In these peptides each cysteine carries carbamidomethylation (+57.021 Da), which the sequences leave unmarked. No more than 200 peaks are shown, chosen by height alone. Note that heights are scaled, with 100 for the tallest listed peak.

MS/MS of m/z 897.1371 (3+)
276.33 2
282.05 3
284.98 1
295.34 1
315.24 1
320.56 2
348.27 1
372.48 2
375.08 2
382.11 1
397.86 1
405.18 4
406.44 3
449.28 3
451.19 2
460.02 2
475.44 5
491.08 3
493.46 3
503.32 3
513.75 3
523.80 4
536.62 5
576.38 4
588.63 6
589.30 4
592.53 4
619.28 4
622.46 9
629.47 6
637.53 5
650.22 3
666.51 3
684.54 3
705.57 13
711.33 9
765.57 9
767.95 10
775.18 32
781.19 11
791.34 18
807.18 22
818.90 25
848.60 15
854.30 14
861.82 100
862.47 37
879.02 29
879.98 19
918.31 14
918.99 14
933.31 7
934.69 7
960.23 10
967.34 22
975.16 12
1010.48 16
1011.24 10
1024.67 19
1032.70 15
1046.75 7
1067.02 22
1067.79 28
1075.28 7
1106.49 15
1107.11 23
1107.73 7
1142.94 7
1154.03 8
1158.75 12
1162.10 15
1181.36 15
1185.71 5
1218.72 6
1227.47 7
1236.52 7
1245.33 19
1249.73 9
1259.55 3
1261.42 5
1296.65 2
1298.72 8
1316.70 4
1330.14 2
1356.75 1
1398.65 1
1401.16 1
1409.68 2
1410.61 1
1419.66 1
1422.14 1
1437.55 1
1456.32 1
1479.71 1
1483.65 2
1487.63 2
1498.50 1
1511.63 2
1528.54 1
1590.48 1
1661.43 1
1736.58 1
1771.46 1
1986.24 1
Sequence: SLQDIIAILGMDELSE[Methyl]EDKLTVSR 0.30 or SLQDIIAILGMDELSEE[Methyl]DKLTVSR 0.30 or SLQDIIAILGMDELSEEDKLTVSR[Methyl] 0.05 or SLQDIIAILGMDELSEED[Methyl]KLTVSR 0.05
Matched peaks for the first candidate:
  589.30 y10²⁺
  1419.66 y12
  767.95 y13²⁺
  861.82 y15²⁺
  918.31 y16²⁺
  975.16 y17²⁺
  1010.48 y18²⁺
  1067.02 y19²⁺
  1181.36 y21²⁺
  1245.33 y22²⁺
  854.30 b8
  967.34 b9
  1024.67 b10
  791.34 b15-H2O²⁺

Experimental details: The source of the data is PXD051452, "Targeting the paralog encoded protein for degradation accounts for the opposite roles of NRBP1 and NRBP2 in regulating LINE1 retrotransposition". The sample was obtained from Homo sapiens. CHAPS lysis, anti-NRBP1/2 or IgG immunoprecipitation on Protein G Dynabeads, 4–12% Bis-Tris gel, in-gel trypsin digestion; nanoLC C18 on LTQ Orbitrap XL (TOP5) or Orbitrap Elite (TOP25), data-dependent acquisition. The sample: strain: MCF-7; material: cells; extract: immunoprecipitate, in-gel trypsin digest. enzyme=trypsin. The fragment scans are low resolution (about ±0.5 m/z).